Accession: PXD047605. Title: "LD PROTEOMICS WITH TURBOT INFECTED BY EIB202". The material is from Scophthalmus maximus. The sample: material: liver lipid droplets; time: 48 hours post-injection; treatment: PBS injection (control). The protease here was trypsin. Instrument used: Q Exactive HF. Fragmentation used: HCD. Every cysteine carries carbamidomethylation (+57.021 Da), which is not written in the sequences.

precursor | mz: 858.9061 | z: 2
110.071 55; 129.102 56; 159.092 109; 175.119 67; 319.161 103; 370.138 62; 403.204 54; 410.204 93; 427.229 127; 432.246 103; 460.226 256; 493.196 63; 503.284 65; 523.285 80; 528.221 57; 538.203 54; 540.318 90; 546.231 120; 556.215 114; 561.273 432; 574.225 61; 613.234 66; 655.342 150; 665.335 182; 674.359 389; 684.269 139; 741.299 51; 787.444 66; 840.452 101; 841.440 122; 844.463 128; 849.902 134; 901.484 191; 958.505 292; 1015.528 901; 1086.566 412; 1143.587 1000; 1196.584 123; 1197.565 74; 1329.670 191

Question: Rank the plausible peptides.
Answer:
* GEGGSWGAGGGGIITGGGNR	99%

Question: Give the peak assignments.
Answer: W immonium (159.092) | y1 (175.119) | b5-H2O (370.138) | y4 (403.204) | y5 (460.226) | a6 (546.231) | b6-H2O (556.215) | y6 (561.273) | b6 (574.225) | b7-H2O (613.234) | y15 2+ (665.335) | y7 (674.359) | b8-H2O (684.269) | b9-H2O (741.299) | y8 (787.444) | y9 (844.463) | p-H2O 2+ (849.902) | y10 (901.484) | y11 (958.505) | y12 (1015.528) | y13 (1086.566) | y14 (1143.587) | y15 (1329.670)

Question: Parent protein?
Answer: Putative EMILIN-1-like (SMAX5B_007981, A0A2U9BAV3), residues 554 to 573.

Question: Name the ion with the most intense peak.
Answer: m/z 1143.587 is y14: the last 14 residues (GAGGGGIITGGGNR), charge 1+.

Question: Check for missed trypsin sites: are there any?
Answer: No.